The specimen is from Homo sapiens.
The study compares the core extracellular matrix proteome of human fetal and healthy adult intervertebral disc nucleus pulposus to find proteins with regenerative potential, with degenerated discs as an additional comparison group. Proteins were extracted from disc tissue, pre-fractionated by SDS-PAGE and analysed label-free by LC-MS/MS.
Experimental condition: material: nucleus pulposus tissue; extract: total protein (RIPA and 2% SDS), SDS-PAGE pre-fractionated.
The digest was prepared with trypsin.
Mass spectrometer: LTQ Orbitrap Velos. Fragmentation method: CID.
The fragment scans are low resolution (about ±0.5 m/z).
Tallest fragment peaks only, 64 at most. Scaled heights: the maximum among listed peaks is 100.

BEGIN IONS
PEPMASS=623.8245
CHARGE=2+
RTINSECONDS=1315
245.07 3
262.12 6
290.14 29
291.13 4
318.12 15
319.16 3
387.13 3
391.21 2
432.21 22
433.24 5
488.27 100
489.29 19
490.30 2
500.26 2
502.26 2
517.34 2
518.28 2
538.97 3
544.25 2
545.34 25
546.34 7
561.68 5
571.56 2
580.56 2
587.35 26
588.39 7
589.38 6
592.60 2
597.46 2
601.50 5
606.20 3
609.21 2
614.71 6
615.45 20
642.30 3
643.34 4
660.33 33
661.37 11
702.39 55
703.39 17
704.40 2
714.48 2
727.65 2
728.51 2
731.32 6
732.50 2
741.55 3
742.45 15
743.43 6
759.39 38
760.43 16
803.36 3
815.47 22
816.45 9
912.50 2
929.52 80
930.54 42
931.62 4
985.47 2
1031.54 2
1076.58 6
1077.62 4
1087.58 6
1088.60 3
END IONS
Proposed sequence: [Carbamidomethyl]-LFNLDVPESR
Chance of being right: 0.85
Close rivals: none of these 0.15
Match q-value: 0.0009; Organism: Homo sapiens; Measured neutral mass: 1245.634 Da; Stretches of unproven order: S9-R10
Explained peaks:
245.07 y2-NH3
262.12 y2
290.14 a2
318.12 b2
391.21 y3
432.21 b3
433.24 b3 iso1
488.27 y4
489.29 y4 iso1
517.34 a4
538.97 y9 2+
545.34 b4
546.34 b4 iso1
587.35 y5
588.39 y5 iso1
642.30 b5-H2O
643.34 b5-NH3
660.33 b5
661.37 b5 iso1
702.39 y6
703.39 y6 iso1
741.55 b6-H2O
742.45 b6-NH3
743.43 b6-NH3 iso1
759.39 b6
760.43 b6 iso1
815.47 y7
816.45 y7 iso1
912.50 y8-NH3
929.52 y8
930.54 y8 iso1
1076.58 y9
1077.62 y9 iso1